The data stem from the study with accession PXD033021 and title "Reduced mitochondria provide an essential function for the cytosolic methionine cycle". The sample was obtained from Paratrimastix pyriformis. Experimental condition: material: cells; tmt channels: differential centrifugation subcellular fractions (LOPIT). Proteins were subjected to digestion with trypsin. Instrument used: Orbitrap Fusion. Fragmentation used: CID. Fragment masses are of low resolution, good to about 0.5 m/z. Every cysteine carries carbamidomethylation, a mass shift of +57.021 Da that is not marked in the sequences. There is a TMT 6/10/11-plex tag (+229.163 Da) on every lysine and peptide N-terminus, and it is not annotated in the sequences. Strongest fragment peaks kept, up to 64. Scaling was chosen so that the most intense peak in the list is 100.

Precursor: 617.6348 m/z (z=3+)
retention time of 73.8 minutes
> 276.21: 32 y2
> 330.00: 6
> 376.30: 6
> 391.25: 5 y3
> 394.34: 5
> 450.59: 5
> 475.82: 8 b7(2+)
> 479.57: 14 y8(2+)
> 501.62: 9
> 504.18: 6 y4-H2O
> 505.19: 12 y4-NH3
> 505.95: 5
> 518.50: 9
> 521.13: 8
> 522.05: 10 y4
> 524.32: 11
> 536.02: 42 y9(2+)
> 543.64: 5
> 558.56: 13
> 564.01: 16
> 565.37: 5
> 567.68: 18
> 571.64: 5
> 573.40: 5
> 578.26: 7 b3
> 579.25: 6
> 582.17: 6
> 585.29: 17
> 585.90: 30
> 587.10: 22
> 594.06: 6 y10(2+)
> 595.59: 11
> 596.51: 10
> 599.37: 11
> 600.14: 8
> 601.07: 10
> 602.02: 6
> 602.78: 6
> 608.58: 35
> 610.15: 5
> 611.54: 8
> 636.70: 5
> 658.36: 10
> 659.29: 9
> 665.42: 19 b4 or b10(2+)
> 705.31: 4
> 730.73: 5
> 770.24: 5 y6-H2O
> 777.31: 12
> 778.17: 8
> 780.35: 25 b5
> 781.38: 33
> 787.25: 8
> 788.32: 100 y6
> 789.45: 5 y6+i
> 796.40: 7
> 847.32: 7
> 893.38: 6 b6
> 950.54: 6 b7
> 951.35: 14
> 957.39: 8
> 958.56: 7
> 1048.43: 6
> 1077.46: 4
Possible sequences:
* YANSDIGIEHMN[+0.9840]TR [strong, 90%]
PTMs: deamidation on N12; Precursor mass error: -0.3 ppm; Matched intensity: 40%; Bond coverage: 9 of 13; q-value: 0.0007; Precursor neutral mass: 1849.883 Da